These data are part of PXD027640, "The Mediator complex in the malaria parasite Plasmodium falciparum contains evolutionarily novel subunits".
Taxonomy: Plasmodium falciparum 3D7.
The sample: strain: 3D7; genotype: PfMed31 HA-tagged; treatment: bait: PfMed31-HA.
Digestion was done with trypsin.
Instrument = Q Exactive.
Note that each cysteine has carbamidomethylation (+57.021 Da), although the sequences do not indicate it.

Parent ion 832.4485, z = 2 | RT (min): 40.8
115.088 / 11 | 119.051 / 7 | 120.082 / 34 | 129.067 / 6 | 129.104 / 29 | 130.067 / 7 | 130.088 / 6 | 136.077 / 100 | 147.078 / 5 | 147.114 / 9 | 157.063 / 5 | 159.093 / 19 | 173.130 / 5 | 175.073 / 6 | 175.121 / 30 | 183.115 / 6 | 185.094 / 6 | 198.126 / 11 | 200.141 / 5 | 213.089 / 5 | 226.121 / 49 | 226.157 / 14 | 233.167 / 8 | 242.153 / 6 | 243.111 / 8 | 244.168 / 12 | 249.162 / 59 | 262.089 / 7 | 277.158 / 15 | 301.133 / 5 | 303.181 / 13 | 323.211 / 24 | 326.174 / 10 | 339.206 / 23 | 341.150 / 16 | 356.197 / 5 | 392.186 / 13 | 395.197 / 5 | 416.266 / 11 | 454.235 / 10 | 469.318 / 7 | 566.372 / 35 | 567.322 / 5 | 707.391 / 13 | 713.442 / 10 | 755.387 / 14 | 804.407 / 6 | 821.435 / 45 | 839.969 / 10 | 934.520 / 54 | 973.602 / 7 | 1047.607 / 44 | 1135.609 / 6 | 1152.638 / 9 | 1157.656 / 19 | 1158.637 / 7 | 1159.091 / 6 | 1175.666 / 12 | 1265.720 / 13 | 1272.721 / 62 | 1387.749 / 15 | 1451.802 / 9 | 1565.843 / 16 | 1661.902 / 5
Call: YIDPQLLNQYIQR (confidence 0.90)
PTMs: none
Theoretical neutral mass: 1662.8730 Da
Intensity explained: 61%
Species: Plasmodium falciparum
Residues the ladder does not order: Y1-I2, Q9-Y10
Ions assigned: 175.12: y1; 303.18: y2; 416.27: y3; 707.39: y5; 821.44: y6; 934.52: y7; 1047.61: y8; 1175.67: y9; 1272.72: y10; 1387.75: y11; 277.16: b2; 392.19: b3; 804.41: y6-17; 1158.64: y9-17; 249.16: a2; 185.09: int. DP-28; 198.13: int. PQ-28; 213.09: int. DP; 226.12: int. PQ; 242.15: int. QL; 243.11: int. NQ; 326.17: int. IDP; 339.21: int. PQL; 341.15: int. DPQ; 356.20: int. LNQ; 454.24: int. IDPQ; 136.08: immonium Y